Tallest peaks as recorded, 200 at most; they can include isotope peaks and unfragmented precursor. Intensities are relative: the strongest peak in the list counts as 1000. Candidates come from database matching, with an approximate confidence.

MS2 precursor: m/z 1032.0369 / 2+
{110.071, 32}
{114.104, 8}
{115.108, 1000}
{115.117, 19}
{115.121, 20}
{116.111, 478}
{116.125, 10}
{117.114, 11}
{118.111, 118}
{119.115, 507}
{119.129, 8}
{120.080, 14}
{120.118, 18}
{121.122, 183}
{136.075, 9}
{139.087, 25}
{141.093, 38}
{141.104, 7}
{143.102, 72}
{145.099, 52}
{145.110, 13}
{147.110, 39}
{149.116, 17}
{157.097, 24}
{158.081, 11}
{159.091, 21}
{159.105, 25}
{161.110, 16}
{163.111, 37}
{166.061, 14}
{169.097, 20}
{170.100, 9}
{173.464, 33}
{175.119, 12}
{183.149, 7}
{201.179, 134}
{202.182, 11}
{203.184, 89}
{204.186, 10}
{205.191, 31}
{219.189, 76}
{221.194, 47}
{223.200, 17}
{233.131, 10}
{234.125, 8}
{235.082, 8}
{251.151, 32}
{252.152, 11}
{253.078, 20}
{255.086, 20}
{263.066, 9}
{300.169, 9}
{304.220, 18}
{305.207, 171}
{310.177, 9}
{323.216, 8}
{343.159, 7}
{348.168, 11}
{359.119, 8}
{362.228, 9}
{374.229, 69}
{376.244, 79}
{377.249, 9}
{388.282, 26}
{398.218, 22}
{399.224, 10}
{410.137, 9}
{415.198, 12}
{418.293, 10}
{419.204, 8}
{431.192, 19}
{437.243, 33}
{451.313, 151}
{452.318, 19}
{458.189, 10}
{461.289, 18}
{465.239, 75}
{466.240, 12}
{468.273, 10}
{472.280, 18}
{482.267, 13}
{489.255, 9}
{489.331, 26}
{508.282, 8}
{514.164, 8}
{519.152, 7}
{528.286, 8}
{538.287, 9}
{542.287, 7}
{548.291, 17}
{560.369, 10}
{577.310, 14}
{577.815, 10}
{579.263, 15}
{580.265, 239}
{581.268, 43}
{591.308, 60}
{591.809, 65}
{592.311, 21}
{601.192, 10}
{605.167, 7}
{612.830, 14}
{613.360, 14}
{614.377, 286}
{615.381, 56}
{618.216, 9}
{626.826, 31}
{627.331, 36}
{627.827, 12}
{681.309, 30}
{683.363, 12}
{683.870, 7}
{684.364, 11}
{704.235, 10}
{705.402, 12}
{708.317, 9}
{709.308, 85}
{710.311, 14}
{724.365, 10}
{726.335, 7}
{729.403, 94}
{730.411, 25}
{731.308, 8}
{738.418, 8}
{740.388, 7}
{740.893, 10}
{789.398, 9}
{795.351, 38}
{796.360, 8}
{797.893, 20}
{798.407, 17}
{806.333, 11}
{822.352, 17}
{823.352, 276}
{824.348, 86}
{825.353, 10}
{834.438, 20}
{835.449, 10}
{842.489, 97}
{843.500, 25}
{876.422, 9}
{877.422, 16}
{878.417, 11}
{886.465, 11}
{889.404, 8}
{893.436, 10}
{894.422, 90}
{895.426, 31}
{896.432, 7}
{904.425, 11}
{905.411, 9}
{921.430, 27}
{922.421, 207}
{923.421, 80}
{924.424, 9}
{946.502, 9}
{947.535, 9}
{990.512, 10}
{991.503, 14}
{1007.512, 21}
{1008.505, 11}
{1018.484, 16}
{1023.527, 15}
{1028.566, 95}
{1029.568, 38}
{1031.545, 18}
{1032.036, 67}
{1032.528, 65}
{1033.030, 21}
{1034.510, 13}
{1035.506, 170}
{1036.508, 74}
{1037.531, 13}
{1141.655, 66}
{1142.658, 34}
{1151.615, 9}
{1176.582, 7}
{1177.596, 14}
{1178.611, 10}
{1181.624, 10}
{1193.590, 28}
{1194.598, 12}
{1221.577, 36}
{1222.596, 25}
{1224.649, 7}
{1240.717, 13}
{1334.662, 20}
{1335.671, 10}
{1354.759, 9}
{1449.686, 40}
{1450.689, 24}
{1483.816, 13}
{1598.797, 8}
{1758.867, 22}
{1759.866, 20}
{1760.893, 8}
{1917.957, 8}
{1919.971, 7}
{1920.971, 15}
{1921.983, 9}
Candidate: (+304.21)-C(+57.02)DENVLWLDYK(+304.21), 0.99
PTMs: an iTRAQ 8-plex tag on the N-terminus, carbamidomethylation on C1 and an iTRAQ 8-plex tag on K11 | Elemental formula: C79[13C]14H143N21[15N]2O27S | Intensity explained: 66% | Bonds covered: 10 of 10 | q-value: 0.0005 | Source protein: Pyruvate kinase (PKM, A0A0B8S031) | Protein's organism: Sus scrofa | Observed mass: 2062.059 Da
Assignments: 115.108 [tag reporter]; 119.115 [tag reporter]; 116.111 [tag reporter]; 614.377 [y_2]; 823.352 [b_4]; 580.265 [b_2]; 922.421 [b_5]; 121.122 [tag reporter]; 1035.506 [b_6]; 451.313 [y_1]; 118.111 [tag reporter]; 842.489 [y_4]; 1028.566 [y_5]; 729.403 [y_3]; 894.422 [a_5]; 824.348 [b_4 iso1]; 709.308 [b_3]; 923.421 [b_5 iso1]; 465.239 [b_1]; 1036.508 [b_6 iso1]; 1032.036 [precursor++]; 1141.655 [y_6]; 615.381 [y_2 iso1]; 581.268 [b_2 iso1]; 1449.686 [b_9]; 795.351 [a_4]; 1029.568 [y_5 iso1]; 1221.577 [b_7]; 1142.658 [y_6 iso1]; 437.243 [a_1]; 895.426 [a_5 iso1]; 681.309 [a_3]; 1193.590 [a_7]; 730.411 [y_3 iso1]; 843.500 [y_4 iso1]; 1450.689 [b_9 iso1]; 1007.512 [a_6]; 159.091 [imm(W)]; 115.121 [tag reporter]; 1334.662 [b_8]; 452.318 [y_1 iso1]; 115.117 [tag reporter]; 120.118 [tag reporter]; 1018.484 [b_6-NH3]; 1023.527 [precursor-NH3++]; 710.311 [b_3 iso1]; 1240.717 [y_7]; 1483.816 [y_9]; 1194.598 [a_7 iso1]; 466.240 [b_1 iso1]; 806.333 [b_4-NH3]; 117.114 [tag reporter]; 825.353 [b_4 iso2]; 1335.671 [b_8 iso1]; 136.075 [imm(Y)]; 924.424 [b_5 iso2]; 300.169 [int(LW)]; 1354.759 [y_8]; 359.119 [int(DEN)]; 114.104 [tag reporter]; 796.360 [a_4 iso1]; 896.432 [a_5 iso2]; 343.159 [int(ENV)]

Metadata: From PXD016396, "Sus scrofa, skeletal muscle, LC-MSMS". Species sampled: Sus scrofa domesticus. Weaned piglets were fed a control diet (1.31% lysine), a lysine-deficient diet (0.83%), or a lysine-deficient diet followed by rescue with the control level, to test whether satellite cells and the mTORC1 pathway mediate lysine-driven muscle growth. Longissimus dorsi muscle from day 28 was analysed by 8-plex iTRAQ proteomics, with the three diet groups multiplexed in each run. Sample details: run type: fraction series; strain: Duroc x Landrace x Large White crossbred; material: longissimus dorsi skeletal muscle; multiplexed diets: control (1.31% lysine), lysine deficiency (0.83% lysine), lysine rescue, pooled reference; fraction: 10. Peptides were produced with trypsin as the protease. Spectra from Orbitrap Fusion, fragmentation method HCD.